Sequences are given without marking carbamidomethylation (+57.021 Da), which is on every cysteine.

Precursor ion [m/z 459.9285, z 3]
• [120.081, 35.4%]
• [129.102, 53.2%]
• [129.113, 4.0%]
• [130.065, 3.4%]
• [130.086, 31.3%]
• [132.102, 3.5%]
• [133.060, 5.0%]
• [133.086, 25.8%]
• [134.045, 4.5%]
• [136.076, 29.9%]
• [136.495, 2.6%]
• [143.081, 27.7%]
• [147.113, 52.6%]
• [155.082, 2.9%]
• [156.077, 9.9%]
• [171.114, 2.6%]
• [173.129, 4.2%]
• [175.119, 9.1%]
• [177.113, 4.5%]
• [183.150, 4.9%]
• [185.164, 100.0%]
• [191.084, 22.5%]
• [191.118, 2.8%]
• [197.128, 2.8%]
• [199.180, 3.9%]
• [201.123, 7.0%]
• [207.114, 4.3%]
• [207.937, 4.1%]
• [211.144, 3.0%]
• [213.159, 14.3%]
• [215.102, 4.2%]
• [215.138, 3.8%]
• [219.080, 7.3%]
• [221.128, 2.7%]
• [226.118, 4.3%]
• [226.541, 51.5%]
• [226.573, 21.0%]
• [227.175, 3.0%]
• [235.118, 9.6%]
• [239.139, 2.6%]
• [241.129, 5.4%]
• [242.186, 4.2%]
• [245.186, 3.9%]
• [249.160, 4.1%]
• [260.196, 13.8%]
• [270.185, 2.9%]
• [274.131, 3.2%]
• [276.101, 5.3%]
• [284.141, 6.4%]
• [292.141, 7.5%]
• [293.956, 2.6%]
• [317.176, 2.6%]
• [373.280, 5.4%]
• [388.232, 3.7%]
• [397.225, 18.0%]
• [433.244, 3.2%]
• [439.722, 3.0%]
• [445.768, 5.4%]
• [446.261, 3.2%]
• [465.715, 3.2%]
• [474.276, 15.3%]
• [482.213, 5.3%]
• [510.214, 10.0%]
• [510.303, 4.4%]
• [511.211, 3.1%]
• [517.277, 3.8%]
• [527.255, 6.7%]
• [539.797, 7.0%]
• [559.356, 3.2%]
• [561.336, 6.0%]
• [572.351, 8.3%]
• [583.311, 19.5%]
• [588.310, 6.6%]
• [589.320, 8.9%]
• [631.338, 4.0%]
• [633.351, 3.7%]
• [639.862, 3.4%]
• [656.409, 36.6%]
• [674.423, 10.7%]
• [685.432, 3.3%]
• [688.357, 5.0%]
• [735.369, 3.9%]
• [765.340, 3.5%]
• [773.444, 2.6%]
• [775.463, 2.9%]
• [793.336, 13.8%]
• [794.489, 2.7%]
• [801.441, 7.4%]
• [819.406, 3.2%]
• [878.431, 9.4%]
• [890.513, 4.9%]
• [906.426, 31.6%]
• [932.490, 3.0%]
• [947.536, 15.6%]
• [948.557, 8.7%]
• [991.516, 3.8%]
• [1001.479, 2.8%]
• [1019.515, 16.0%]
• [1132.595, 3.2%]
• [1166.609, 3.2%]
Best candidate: VISMGPHPWLIK - very high
Formula: C66H104N16O14S; Theoretical neutral mass: 1376.7639 Da; Mass error: -0.1 ppm; Share of listed intensity explained: 42%; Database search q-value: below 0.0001; From protein: Uncharacterized protein (Ferpe_1340, H9UD24); Precursor neutral mass: 1376.764 Da; Stretches of unproven order: P6-H7
Labelled peaks: 185.164 a2, 129.102 y1-H2O, 147.113 y1, 656.409 y5, 130.086 y1-NH3, 583.311 y10^2, 397.225 internal PWL, 947.536 y8, 474.276 y8^2, 213.159 b2, 260.196 y2, 292.141 internal GPH, 539.797 y9^2, 373.280 y3, 445.768 y7^2, 276.101 internal SMG, 890.513 y7, 510.303 internal PWLI, 242.186 y2-H2O, 631.338 y11-NH3^2, 639.862 y11^2, 819.406 b8, 559.356 y4

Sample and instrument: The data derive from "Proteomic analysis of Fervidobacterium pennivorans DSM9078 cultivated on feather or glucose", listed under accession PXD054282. Species sampled: Fervidobacterium pennivorans DSM 9078. Sample details: strain: DSM 9078; genome: CP003260. Protease: trypsin. Note that the instrument was Orbitrap Exploris 480.